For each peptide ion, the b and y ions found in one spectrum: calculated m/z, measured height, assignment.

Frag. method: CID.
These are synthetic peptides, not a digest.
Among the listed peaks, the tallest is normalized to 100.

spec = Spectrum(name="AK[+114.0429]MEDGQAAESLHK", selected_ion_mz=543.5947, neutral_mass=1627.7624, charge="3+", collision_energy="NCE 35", peaks=[
    (242.648, 4.0, "y(4)^2+"),
    (284.172, 5.0, "y(2)"),
    (307.169, 2.0, "y(5)^2+"),
    (314.182, 25.0, "b(2)"),
    (342.687, 13.0, "y(6)^2+"),
    (373.661, 10.0, "b(6)^2+"),
    (378.206, 18.0, "y(7)^2+"),
    (397.256, 2.0, "y(3)"),
    (437.690, 16.0, "b(7)^2+"),
    (442.235, 4.0, "y(8)^2+"),
    (445.223, 12.0, "b(3)"),
    (470.746, 21.0, "y(9)^2+"),
    (473.208, 20.0, "b(8)^2+"),
    (484.288, 21.0, "y(4)"),
    (508.727, 8.0, "b(9)^2+"),
    (528.259, 11.0, "y(10)^2+"),
    (573.248, 2.0, "b(10)^2+"),
    (574.265, 6.0, "b(4)"),
    (592.781, 17.0, "y(11)^2+"),
    (613.330, 30.0, "y(5)"),
    (658.301, 100.0, "y(12)^2+"),
    (673.306, 1.0, "b(12)^2+"),
    (684.367, 48.0, "y(6)"),
    (689.292, 12.0, "b(5)"),
    (741.836, 21.0, "b(13)^2+"),
    (746.314, 5.0, "b(6)"),
    (755.405, 46.0, "y(7)"),
    (779.370, 3.0, "y(13)^2+"),
    (874.372, 14.0, "b(7)"),
    (883.463, 1.0, "y(8)"),
    (940.485, 2.0, "y(9)"),
    (945.409, 4.0, "b(8)"),
    (1016.447, 2.0, "b(9)"),
    (1055.512, 1.0, "y(10)")
])

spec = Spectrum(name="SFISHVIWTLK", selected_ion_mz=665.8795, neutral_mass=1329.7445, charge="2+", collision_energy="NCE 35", peaks=[
    (235.108, 22.4, "b(2)"),
    (260.197, 5.3, "y(2)"),
    (330.708, 3.9, "y(5)^2+"),
    (348.192, 10.5, "b(3)"),
    (361.245, 35.5, "y(3)"),
    (435.224, 9.2, "b(4)"),
    (448.771, 32.9, "y(7)^2+"),
    (492.287, 43.4, "y(8)^2+"),
    (536.285, 3.9, "b(9)^2+"),
    (547.324, 61.9, "y(4)"),
    (548.829, 100.0, "y(9)^2+"),
    (572.283, 23.7, "b(5)"),
    (592.827, 5.3, "b(10)^2+"),
    (622.364, 17.1, "y(10)^2+"),
    (660.408, 32.9, "y(5)"),
    (671.351, 14.5, "b(6)"),
    (759.476, 61.9, "y(6)"),
    (784.435, 36.8, "b(7)"),
    (896.535, 57.9, "y(7)"),
    (970.515, 38.2, "b(8)"),
    (983.567, 97.4, "y(8)"),
    (1071.562, 11.8, "b(9)"),
    (1096.651, 32.9, "y(9)"),
    (1184.646, 11.8, "b(10)")
])

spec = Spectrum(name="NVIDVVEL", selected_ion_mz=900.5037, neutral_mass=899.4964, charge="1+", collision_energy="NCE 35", peaks=[
    (327.203, 3.0, "b(3)"),
    (442.230, 12.0, "b(4)"),
    (459.281, 1.0, "y(4)"),
    (541.298, 50.0, "b(5)"),
    (574.308, 4.0, "y(5)"),
    (640.366, 100.0, "b(6)"),
    (687.392, 8.0, "y(6)"),
    (769.409, 89.0, "b(7)"),
    (786.461, 1.0, "y(7)")
])

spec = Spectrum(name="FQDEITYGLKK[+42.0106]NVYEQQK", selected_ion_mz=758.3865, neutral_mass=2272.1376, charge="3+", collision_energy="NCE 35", peaks=[
    (276.134, 5.0, "b(2)"),
    (391.161, 3.0, "b(3)"),
    (520.204, 3.0, "b(4)"),
    (532.273, 2.0, "y(4)"),
    (539.780, 2.0, "y(8)^2+"),
    (598.303, 1.0, "b(10)^2+"),
    (603.828, 5.0, "y(9)^2+"),
    (633.288, 2.0, "b(5)"),
    (660.370, 1.0, "y(10)^2+"),
    (683.356, 5.0, "b(11)^2+"),
    (688.880, 12.0, "y(11)^2+"),
    (695.336, 12.0, "y(5)"),
    (734.336, 2.0, "b(6)"),
    (740.378, 21.0, "b(12)^2+"),
    (770.412, 8.0, "y(12)^2+"),
    (789.912, 5.0, "b(13)^2+"),
    (794.404, 3.0, "y(6)"),
    (820.936, 27.0, "y(13)^2+"),
    (871.443, 2.0, "b(14)^2+"),
    (877.478, 15.0, "y(14)^2+"),
    (897.399, 2.0, "b(7)"),
    (908.447, 4.0, "y(7)"),
    (935.965, 2.0, "b(15)^2+"),
    (941.999, 13.0, "y(15)^2+"),
    (954.420, 2.0, "b(8)"),
    (999.513, 100.0, "y(16)^2+"),
    (999.994, 8.0, "b(16)^2+"),
    (1063.542, 5.0, "y(17)^2+"),
    (1064.023, 1.0, "b(17)^2+"),
    (1067.504, 1.0, "b(9)"),
    (1078.553, 2.0, "y(8)")
])